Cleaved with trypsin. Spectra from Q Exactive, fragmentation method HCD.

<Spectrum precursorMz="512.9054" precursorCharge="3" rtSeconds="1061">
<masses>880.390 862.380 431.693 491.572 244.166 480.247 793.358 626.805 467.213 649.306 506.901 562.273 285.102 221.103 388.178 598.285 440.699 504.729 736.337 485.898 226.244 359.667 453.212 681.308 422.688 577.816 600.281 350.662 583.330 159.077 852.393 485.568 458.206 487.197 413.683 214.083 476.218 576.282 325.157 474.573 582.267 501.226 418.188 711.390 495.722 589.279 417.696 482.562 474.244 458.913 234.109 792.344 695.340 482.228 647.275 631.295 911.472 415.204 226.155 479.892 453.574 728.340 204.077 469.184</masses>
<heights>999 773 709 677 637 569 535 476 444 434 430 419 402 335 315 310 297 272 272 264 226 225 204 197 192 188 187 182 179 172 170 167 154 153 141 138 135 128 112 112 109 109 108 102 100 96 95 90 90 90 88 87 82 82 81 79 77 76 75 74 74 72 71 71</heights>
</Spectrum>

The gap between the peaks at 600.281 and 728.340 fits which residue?
The step is 128.059; glutamine (Q) has residue mass 128.059 and matches it.

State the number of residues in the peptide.
Residue count: 13.

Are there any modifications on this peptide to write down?
Yes, list oxidation on M1 and phosphorylation on S11.

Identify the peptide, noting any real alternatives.
M(+15.99)HTTLQQGGRS(+79.97)PK, 0.99

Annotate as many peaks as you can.
b2-CH4SO at 221.103, y2-H2O at 226.155, y2 at 244.166, b2 at 285.102, b4-H2O at 469.184, precursor-H3PO4+++ at 480.247, b4 at 487.197, precursor-CH4SO+++ at 491.572, precursor-H2O+++ at 506.901, y10++ at 576.282, y11-H3PO4++ at 577.816, b5-H2O at 582.267, y6-H3PO4 at 583.330, b11-H3PO4++ at 598.285, b5 at 600.281, y11++ at 626.805, b11++ at 647.275, y6 at 681.308, y12++ at 695.340, y7-H3PO4 at 711.390, b6 at 728.340, y7-NH3 at 792.344

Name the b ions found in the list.
b2, b4, b5, b6 and b11.

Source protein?
Uncharacterized protein (C24_LOCUS15019, A0A5S9XIU0), residues 188 to 200; the same sequence is also encoded elsewhere (other genes: 8).